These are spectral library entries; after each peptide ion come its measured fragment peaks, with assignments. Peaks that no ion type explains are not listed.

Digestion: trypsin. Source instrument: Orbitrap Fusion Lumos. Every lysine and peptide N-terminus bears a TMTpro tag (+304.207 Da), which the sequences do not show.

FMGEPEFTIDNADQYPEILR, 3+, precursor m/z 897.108
    120.080 15 Imm-F
    175.118 7 y1
    187.143 3 int TI-CO
    199.107 5 int EP-CO
    215.138 2 int TI
    227.102 21 int EP
    230.077 3 int DN
    231.112 3 int FT-H2O
    249.123 3 int FT
    288.202 8 y2
    301.113 3 int DNA
    330.165 2 int TID
    340.186 5 int PEI
    374.170 5 int PEF
    401.285 7 y3
    424.285 3 a1
    452.281 12 b1
    475.216 3 int PEFT
    530.326 2 y4
    583.321 15 b2
    610.354 4 y5-NH3
    627.380 45 y5
    640.342 10 b3
    703.328 2 int PEFTID
    741.389 12 a4
    769.384 100 b4
    790.443 19 y6
    866.441 2 b5
    901.478 7 y7-NH3
    918.501 21 y7
    967.485 5 a6
    977.471 2 b6-H2O
    995.479 38 b6
    1016.503 2 y8-NH3
    1033.527 21 y8
    1104.566 9 y9
    1114.558 4 a7
    1142.547 9 b7
    1201.579 2 y10-NH3
    1218.607 13 y10
    1225.581 9 b8-H2O
    1243.597 6 b8
    1316.610 6 y11-NH3
    1333.632 21 y11
    1356.679 2 b9
    1429.696 2 y12-NH3
    1446.719 5 y12
    1471.708 2 b10
    1547.768 3 y13
    1548.762 4 y13 iso1
Confidence in the match: near certain

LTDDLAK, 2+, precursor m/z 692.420
    305.214 24 cleaved tag
    332.108 3 int TDD
    390.303 28 a1
    418.298 53 b1
    451.320 57 y1
    519.346 18 b2
    522.357 43 y2
    634.372 39 b3
    635.440 52 y3
    683.414 12 parent-H2O²⁺
    749.399 100 b4
    750.468 36 y4
    834.488 4 a5
    862.482 45 b5
    865.494 16 y5
    905.523 4 a6
    933.519 45 b6
    966.541 41 y6
Confidence in the match: near certain

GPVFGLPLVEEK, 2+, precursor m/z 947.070
    305.214 18 cleaved tag
    362.235 27 b1
    401.219 5 int PVFG
    451.319 33 y1
    509.813 5 y6²⁺
    530.362 18 a3
    558.356 26 b3
    568.295 4 int PLVEE
    580.359 19 y2
    677.432 11 a4
    705.424 29 b4
    709.404 29 y3
    762.444 35 b5
    808.479 15 y4
    847.534 33 a6
    875.528 72 b6
    1000.602 7 y6-H2O
    1018.607 100 y6
    1085.677 7 b8
    1131.694 8 y7
    1184.745 14 b9
    1188.718 19 y8
    1313.785 6 b10
    1335.791 14 y9
    1531.906 8 y11
Confidence in the match: near certain

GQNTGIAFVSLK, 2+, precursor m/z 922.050
    305.214 23 cleaved tag
    362.236 14 b1
    451.320 91 y1
    462.299 9 a2
    490.295 32 b2
    564.402 43 y2
    576.341 8 a3
    604.336 35 b3
    651.436 100 y3
    677.389 12 a4
    705.385 30 b4
    750.504 48 y4
    762.406 55 b5
    847.495 34 a6
    875.490 91 b6
    897.573 54 y5
    913.043 15 parent-H2O²⁺
    913.537 37 parent-NH3²⁺
    946.527 78 b7
    968.609 60 y6
    1065.604 14 a8
    1081.689 9 y7
    1093.596 75 b8
    1138.714 27 y8
    1164.669 8 a9
    1175.634 5 b9-NH3
    1192.663 71 b9
    1239.764 21 y9
    1261.686 14 b10-H2O
    1279.693 29 b10
    1353.810 14 y10
    1392.779 15 b11
Confidence in the match: near certain

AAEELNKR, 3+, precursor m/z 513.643
    175.118 35 y1
    305.214 33 cleaved tag
    348.256 15 a1
    352.723 13 y3-NH3²⁺
    376.251 47 b1
    417.777 74 y4²⁺
    447.289 46 b2
    482.298 51 y5²⁺
    576.331 80 b3
    582.337 24 y7²⁺
    590.394 19 y2-NH3
    705.373 100 b4
    818.456 22 b5
    932.501 14 b6
    1163.670 30 y7
Confidence in the match: near certain